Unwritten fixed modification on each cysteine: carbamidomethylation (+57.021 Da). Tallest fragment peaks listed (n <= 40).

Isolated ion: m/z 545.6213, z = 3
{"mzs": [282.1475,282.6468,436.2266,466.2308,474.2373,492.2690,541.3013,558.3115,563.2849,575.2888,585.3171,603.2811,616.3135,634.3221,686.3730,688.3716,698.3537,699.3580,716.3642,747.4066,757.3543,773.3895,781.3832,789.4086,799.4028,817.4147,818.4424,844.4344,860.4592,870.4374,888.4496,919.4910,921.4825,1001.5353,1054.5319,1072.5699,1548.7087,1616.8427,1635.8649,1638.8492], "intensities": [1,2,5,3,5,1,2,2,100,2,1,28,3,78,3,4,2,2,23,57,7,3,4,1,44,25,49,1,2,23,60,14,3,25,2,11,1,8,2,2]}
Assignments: y5(2+) (282.1475), y4 (466.2308), b3 (474.2373), b8-18(2+) (492.2690), internal-K(+86.04)EIT (558.3115), y5 (563.2849), a4 (575.2888), b10(2+) (585.3171), b4 (603.2811), y6-18 (616.3135), y6 (634.3221), y12(2+) (688.3716), b5-18 (698.3537), b5 (716.3642), y7 (747.4066), b6-18 (799.4028), b6 (817.4147), y8 (818.4424), a7 (860.4592), b7-18 (870.4374), b7 (888.4496), y9 (919.4910), b8 (1001.5353), b9 (1072.5699)
Potential peptides:
* MQK(+86.04)EITALAPSTMK (likely)
Neutral mass: 1633.842 Da

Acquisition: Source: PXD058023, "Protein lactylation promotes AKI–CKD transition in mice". The sample material stems from Mus musculus. Recorded for this sample: material: kidney. Protein cleavage by trypsin. MS instrument: timsTOF Pro. These are deconvoluted peaks, so an ion of higher charge, the precursor included, can appear at its 1+ m/z.